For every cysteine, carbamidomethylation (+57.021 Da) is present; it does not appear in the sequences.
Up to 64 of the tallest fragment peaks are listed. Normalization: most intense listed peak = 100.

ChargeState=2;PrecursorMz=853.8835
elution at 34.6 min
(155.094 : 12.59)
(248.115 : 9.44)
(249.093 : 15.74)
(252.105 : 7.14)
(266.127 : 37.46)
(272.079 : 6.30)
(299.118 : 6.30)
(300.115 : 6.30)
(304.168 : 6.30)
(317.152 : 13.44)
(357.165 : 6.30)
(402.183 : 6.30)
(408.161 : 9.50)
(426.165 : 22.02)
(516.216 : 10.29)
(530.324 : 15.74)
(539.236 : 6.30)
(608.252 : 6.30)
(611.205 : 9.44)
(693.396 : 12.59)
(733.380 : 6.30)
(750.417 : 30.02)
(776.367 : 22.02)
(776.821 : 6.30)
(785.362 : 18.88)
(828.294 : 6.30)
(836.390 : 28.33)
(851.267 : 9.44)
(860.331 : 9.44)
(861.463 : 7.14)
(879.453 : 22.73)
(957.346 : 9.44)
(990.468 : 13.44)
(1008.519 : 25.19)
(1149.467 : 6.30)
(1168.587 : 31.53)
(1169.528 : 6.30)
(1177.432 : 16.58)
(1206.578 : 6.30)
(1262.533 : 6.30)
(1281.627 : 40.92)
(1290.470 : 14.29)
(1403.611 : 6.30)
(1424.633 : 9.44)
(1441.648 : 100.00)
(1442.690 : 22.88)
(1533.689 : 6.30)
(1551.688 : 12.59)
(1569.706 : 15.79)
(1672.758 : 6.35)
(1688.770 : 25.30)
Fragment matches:
304.168  y2
530.324  y4
693.396  y5
750.417  y6
879.453  y7
1008.519  y8
1281.627  y10
1441.648  y11
1569.706  y12
785.362  y12++
266.127  b2
539.236  b4
957.346  b7
1177.432  b9
1403.611  b11
733.380  y6-NH3
861.463  y7-H2O
1424.633  y11-NH3
1551.688  y12-H2O
248.115  b2-H2O
402.183  int. QCL
Assignment: HQCLCEEGYILER
Chance of being right: 0.99
Other candidates: n/a
Modified residues: only the fixed ones | Calculated mass: 1705.7552 Da | Precursor error: -1.6 ppm | Matched intensity: 54% | Bonds covered: 10 of 12 | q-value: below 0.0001 | Protein's organism: Mus musculus | Order not fixed by the main ion series: E12-R13

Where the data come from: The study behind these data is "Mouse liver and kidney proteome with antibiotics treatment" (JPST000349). The biological material was derived from Mus musculus. Liver and kidney membrane fractions (crude and plasma membrane), digested and analysed on a TripleTOF 5600 in information-dependent acquisition mode. Sample details: material: kidney. The protein sample was treated with trypsin for digestion. Measured on TripleTOF 5600.